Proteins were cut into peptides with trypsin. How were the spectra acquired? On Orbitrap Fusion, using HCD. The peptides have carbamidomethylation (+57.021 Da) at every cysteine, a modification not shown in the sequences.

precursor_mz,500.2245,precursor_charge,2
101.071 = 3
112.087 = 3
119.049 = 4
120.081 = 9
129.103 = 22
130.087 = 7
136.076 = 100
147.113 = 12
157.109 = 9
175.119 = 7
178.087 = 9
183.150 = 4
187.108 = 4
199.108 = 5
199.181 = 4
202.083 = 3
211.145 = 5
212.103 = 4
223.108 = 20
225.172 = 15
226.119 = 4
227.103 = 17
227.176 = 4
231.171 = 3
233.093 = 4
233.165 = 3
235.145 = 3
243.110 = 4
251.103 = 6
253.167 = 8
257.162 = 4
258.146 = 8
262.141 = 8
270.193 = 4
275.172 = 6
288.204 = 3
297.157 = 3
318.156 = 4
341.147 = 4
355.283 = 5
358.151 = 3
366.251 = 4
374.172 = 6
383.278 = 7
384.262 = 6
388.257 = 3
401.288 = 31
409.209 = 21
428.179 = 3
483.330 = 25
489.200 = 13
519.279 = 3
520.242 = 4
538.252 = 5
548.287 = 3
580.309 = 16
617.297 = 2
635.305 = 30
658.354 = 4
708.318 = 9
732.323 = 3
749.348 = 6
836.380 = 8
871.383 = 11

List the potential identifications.
YSNPEFDK
ID confidence: near certain, 99%
Lower-ranked matches: none found

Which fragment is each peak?
F immonium 120.081
y1-H2O 129.103
y1-NH3 130.087
Y immonium 136.076
y1 147.113
int PE-CO 199.108
int SN 202.083
int NP 212.103
a2 223.108
int PE 227.103
b2-H2O 233.093
b2 251.103
y2 262.141
y5++ 318.156
int NPE 341.147
int PEF 374.172
y3 409.209
int SNPE 428.179
int PEFD 489.200
y4-H2O 520.242
y4 538.252
y5-H2O 617.297
y5 635.305
y6-NH3 732.323
y6 749.348
y7 836.380

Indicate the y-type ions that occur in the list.
y1, y2, y3, y4, y5, y6 and y7.

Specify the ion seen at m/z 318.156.
The ion at m/z 318.156 is y5++, corresponding to the last 5 residues (PEFDK), charge 2+.